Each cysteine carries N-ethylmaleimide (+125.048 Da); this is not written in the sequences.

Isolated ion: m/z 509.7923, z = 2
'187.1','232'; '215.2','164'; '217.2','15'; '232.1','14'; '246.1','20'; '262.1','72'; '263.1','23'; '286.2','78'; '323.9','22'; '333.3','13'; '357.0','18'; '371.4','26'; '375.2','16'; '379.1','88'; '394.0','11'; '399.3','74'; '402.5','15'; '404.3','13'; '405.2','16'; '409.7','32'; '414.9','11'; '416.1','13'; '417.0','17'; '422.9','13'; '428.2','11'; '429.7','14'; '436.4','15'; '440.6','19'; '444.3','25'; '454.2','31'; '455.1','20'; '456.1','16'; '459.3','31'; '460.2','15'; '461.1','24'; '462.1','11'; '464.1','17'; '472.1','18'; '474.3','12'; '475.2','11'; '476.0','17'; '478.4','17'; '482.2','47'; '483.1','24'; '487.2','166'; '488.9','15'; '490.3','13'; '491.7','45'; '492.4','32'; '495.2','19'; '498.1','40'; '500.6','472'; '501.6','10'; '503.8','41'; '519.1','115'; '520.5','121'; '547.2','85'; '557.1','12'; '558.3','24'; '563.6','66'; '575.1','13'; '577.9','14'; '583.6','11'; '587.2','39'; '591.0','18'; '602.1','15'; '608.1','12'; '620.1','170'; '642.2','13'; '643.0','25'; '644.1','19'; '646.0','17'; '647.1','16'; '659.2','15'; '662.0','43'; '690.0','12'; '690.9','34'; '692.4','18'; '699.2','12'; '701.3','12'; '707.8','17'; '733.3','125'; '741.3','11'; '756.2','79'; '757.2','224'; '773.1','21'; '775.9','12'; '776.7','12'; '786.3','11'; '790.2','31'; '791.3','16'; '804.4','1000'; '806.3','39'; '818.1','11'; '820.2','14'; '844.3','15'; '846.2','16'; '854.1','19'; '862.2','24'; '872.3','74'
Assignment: TIALTGSEVK
Certainty: confident
Mods: none
Elemental formula: C44H79N11O16
Theoretical neutral mass: 1017.5706 Da
Matched intensity: 53%
Bonds covered: 7 of 9
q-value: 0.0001
Precursor neutral mass: 1017.570 Da
Order not shown by the fragments: G6-E8
What each peak is:
- a2, 187.1
- b2, 215.2
- y2, 246.1
- b3, 286.2
- b4, 399.3
- y4-H2O, 444.3
- y9 2+, 459.3
- b5-H2O, 482.2
- precursor-H2O 2+, 500.6
- y5, 519.1
- y6, 620.1
- y7, 733.3
- b8, 773.1
- y8, 804.4
- b9, 872.3

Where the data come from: Proteolytic enzyme: trypsin. The spectra come from Orbitrap Fusion Lumos, and fragmentation was by CID. Low-resolution MS/MS; allow 0.5 m/z on fragment masses.